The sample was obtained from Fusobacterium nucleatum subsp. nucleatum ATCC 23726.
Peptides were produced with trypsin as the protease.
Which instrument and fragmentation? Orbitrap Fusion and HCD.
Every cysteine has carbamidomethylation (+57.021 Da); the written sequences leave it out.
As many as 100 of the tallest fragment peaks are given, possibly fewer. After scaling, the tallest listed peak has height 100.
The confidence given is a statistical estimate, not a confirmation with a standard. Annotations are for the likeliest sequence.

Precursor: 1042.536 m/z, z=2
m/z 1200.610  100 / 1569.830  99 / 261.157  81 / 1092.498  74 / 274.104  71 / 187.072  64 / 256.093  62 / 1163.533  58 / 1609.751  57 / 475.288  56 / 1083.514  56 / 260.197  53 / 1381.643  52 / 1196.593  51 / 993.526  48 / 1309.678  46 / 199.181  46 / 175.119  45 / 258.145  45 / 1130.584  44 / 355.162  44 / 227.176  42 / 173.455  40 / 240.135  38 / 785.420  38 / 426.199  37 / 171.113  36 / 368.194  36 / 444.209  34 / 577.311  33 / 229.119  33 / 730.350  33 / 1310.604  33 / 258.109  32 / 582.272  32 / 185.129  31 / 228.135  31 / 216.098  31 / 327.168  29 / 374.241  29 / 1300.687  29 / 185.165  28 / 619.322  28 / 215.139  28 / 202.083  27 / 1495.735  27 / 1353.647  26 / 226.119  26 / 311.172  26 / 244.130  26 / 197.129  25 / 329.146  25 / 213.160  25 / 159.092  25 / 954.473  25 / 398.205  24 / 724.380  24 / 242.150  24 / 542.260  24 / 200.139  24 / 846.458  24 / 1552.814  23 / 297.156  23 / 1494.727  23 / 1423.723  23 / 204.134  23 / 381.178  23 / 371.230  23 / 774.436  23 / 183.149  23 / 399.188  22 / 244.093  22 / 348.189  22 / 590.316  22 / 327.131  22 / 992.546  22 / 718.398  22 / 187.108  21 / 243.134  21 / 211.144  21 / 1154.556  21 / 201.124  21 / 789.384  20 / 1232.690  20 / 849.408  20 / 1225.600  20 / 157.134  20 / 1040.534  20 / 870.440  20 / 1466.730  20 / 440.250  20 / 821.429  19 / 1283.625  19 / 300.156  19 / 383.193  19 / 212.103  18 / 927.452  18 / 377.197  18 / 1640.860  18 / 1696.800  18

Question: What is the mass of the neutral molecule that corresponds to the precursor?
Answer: Computed: 2083.057 Da. Method: (m/z − 1.00728) × 2.

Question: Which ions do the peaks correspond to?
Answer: 261.157 y2; 374.241 y3; 846.458 y7; 993.526 y8; 1130.584 y9; 1300.687 y11; 1569.830 y14; 785.420 y14^2+; 1640.860 y15; 187.072 b2; 274.104 b3; 444.209 b5; 244.130 y2-NH3; 1552.814 y14-NH3; 256.093 b3-H2O; 355.162 b4-H2O; 426.199 b5-H2O; 240.135 AAP internal; 242.150 VAA internal; 258.145 SVA internal; 327.168 PTAG internal; 440.250 PTAGL internal; 577.311 PTAGLH internal

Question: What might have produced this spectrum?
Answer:
  GESVAAPTAGLHFTEELLNK | very high, 99%
Likely co-fragmented peptide: YGITREEQDAFALDSQLK (2+), giving 260.197 y2; 475.288 y4; 590.316 y5; 774.436 y7; 849.408 b7; 992.546 y9; 1092.498 b9; 1163.533 b10; 1310.604 b11; 1381.643 b12; 1494.727 b13; 1609.751 b14